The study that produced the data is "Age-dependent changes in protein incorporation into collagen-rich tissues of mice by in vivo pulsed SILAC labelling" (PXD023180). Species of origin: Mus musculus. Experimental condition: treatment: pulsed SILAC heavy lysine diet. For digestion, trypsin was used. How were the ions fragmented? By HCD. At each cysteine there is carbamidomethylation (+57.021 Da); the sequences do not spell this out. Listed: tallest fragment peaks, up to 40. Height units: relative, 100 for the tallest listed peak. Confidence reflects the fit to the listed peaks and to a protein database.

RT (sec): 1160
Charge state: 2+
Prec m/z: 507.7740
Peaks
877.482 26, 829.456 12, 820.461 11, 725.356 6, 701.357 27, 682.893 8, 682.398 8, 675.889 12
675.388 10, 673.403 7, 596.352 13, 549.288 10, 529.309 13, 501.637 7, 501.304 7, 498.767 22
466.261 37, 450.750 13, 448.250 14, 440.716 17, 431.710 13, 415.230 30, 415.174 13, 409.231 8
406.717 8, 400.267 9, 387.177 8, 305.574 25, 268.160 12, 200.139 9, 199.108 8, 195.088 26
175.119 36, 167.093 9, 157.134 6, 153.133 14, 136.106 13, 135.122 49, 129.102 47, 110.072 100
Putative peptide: HGGYK[Label:13C(6)]PTDK[Label:13C(6)]
Match confidence: 0.99
Other contenders: none in contention
PTMs: a heavy SILAC label on K5 and a heavy SILAC label on K9 | Molecular formula: C32[13C]12H67N13O14 | Monoisotopic mass: 1013.5333 Da | Precursor error: +0.1 ppm | Intensity explained: 53% | Bond coverage: 6 of 8 | Measured neutral mass: 1013.533 Da | Residues the ladder does not order: G3-Y4, P6-T7
Annotation: {"110.072": "immonium H", "135.122": "y1-H2O", "136.106": "y1-NH3", "153.133": "y1", "167.093": "a2", "195.088": "b2", "199.108": "int PT", "268.160": "y2", "387.177": "a4", "415.174": "b4", "431.710": "b8++", "448.250": "y4-H2O", "466.261": "y4", "498.767": "p-H2O++", "549.288": "b5", "820.461": "y7", "877.482": "y8"}